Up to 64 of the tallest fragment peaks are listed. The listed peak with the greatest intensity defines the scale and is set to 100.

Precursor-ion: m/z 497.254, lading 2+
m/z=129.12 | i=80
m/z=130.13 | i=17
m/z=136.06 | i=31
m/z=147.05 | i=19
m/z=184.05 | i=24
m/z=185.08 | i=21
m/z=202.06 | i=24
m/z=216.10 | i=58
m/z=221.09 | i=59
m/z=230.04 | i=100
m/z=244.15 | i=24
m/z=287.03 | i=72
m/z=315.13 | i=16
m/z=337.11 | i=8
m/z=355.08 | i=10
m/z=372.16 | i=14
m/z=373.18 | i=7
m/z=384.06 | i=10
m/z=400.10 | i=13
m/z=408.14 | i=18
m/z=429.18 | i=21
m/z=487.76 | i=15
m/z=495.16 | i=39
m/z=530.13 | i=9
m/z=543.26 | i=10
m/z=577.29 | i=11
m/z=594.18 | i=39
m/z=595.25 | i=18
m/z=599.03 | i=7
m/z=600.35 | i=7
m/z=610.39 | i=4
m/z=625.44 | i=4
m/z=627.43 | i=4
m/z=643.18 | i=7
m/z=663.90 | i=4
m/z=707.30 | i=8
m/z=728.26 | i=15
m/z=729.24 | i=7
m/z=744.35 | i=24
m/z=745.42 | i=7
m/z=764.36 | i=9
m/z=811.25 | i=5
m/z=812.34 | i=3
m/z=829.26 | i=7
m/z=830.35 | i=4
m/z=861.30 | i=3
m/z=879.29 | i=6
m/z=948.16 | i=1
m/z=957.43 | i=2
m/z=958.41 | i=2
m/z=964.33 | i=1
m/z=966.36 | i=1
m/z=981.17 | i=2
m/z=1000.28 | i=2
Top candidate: NDGIVSKNF
P(correct): 0.99
Modified residues: none
Elemental formula: C43H68N12O15
Calculated monoisotopic mass: 992.4927 Da
Matched intensity: 41%
Cleavages seen: 6 of 8
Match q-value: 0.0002
Neutral mass: 992.493 Da
Peaks accounted for:
* 230.04 = b2+
* 287.03 = b3+
* 495.16 = y4+
* 594.18 = y5+
* 202.06 = a2+
* 408.14 = y3+
* 595.25 = y5+ M+1
* 372.16 = a4+
* 400.10 = b4+
* 577.29 = y5-NH3+
* 764.36 = y7+
* 707.30 = y6+
* 879.29 = y8+
* 811.25 = b8-NH3+
* 861.30 = y8-H2O+

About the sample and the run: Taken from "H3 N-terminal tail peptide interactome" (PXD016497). Derived from Xenopus laevis. Conditions of this sample: material: egg extract; extract: biotinylated H3.3 N-terminal tail peptide pull-down, streptavidin beads. The digest was prepared with trypsin. Spectra from Orbitrap Fusion, fragmentation method HCD. The fragment scans are low resolution (about ±0.5 m/z).